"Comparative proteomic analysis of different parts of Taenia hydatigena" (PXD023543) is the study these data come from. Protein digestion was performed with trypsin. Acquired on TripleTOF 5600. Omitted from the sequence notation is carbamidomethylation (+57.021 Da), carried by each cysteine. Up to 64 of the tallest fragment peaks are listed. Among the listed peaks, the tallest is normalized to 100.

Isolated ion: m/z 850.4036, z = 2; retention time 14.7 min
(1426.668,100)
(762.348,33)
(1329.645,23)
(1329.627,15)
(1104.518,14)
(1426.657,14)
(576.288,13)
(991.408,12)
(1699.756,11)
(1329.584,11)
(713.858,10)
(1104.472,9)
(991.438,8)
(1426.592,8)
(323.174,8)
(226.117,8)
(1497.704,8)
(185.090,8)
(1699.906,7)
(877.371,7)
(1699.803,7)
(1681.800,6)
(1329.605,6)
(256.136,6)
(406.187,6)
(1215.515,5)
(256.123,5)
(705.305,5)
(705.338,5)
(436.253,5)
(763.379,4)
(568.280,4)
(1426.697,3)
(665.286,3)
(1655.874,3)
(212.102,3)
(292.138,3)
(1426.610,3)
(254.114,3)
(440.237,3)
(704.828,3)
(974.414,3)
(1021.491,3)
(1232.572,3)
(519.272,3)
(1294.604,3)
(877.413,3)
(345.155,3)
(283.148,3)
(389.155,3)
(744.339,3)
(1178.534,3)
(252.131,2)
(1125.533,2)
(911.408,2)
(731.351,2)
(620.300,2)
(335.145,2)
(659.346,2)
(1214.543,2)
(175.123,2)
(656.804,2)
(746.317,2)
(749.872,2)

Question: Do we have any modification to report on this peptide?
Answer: None to report.

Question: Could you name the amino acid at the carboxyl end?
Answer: Residue: arginine (R).

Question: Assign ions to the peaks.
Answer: {"b2-H2O": 185.090, "internal-PQ": 226.117, "y2": 335.145, "internal-LAC": 345.155, "y3-NH3": 389.155, "y3": 406.187, "internal-PPQL": 436.253, "y4": 519.272, "y5": 576.288, "y12-NH3(2+)": 656.804, "y13-H2O(2+)": 704.828, "y6": 705.338, "y7-H2O": 744.339, "y7": 762.348, "y8": 877.371, "y9-NH3": 974.414, "y9": 991.438, "y10": 1104.518, "y11-H2O": 1214.543, "y11": 1232.572, "b13": 1294.604, "y12": 1329.627, "y13": 1426.668, "y14": 1497.704, "precursor": 1699.803}

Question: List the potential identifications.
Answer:
1. TTAPPQLNDGEGLACR, probability 0.99

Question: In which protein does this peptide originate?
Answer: Ankyrin (TcWFU_007672, A0ABR4Q411, Taenia crassiceps), residues 1068 to 1083; it is shared, with other genes numbering 1.